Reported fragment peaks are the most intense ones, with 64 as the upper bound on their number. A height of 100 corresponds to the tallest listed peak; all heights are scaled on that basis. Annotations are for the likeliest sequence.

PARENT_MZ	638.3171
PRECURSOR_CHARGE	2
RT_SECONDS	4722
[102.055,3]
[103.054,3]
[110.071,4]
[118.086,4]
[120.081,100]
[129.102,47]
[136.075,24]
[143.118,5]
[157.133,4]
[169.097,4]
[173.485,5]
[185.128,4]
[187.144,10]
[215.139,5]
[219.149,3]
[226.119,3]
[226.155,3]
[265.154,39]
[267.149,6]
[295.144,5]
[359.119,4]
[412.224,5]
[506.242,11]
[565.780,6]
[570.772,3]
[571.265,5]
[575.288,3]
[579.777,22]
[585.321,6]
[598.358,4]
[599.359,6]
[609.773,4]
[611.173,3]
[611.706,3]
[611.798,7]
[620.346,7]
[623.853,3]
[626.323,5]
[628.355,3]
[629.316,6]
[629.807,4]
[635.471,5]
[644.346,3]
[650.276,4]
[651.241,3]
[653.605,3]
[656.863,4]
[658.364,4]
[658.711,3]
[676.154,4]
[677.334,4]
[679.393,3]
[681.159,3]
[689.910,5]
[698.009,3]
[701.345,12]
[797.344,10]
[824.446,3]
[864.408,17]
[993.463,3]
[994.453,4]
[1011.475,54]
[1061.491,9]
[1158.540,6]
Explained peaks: 118.09 is y1 +V; 265.15 is y2 +F; 412.22 is y3 +F; 575.29 is y4 +Y; 1061.49 is y8; 215.14 is b2 +TL; 701.35 is b6; 864.41 is b7 +Y; 1011.48 is b8 +F; 506.24 is b8(2+); 1158.54 is b9 +F; 579.78 is b9(2+); 993.46 is b8-H2O; 994.45 is b8-NH3; 570.77 is b9-H2O(2+); 571.27 is b9-NH3(2+); 187.14 is a2; 629.32 is precursor-H2O(2+); 629.81 is precursor-NH3(2+); 267.15 is int FF-CO; 295.14 is int FF; 359.12 is int DNE; 102.06 is E immonium; 120.08 is F immonium; 136.08 is Y immonium
Assignment: TLKDNEYFFV
Reliability: almost certain
Modified residues: none; Elemental formula: C61H86N12O18; Calculated monoisotopic mass: 1274.6183 Da; Intensity explained: 64%; Backbone bonds with an ion: 5 of 9; Protein match: Tyrosine-protein phosphatase non-receptor type 13 (PTPN13, Q12923); Location: 617-626; Order not fixed by the main ion series: T1-L2, K3-E6

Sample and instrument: The biological source of the sample is Homo sapiens. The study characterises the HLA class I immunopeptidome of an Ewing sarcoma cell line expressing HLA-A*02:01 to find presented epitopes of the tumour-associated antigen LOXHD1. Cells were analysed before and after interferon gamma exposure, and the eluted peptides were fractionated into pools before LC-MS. The analysis was done without digesting the sample with a protease. Acquisition: HCD on Orbitrap Fusion.